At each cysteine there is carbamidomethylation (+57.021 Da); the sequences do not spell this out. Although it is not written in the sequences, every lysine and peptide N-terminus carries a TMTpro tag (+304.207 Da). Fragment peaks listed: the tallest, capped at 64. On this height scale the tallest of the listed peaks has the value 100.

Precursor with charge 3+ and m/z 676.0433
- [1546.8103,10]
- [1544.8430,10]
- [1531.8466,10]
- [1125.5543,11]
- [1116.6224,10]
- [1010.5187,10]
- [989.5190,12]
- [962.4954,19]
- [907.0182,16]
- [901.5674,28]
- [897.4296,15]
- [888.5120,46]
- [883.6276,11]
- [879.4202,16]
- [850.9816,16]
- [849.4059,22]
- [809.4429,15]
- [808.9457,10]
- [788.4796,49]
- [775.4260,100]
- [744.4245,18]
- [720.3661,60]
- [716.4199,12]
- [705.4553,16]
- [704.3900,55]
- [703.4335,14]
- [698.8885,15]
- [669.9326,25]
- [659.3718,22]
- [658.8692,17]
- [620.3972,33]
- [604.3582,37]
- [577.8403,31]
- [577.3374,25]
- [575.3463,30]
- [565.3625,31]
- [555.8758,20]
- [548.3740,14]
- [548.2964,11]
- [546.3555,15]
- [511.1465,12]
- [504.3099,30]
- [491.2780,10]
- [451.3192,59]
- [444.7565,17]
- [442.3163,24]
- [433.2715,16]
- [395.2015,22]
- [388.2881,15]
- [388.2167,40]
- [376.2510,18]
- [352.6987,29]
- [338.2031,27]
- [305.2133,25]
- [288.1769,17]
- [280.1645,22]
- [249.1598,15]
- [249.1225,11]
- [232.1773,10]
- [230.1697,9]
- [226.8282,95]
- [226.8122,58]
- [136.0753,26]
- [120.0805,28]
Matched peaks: y3 at 395.2015 | y6 at 720.3661 | y7 at 849.4059 | y8 at 962.4954 | y9 at 1125.5543 | b1 at 433.2715 | b2 at 546.3555 | b4 at 788.4796 | b5 at 901.5674 | immonium Y at 136.0753 | cleaved tag at 305.2133
Proposed peptides:
* QIEILYIEPIDGYR (very high)
Mods: only the fixed ones; Formula: C88[13C]7H149N19[15N]2O27; Monoisotopic mass: 2025.1107 Da; Error: -1.3 ppm; Matched intensity: 19%; Cleavages seen: 8 of 13; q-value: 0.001

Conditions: Proteins were subjected to digestion with trypsin. Data acquired on Orbitrap Fusion Lumos.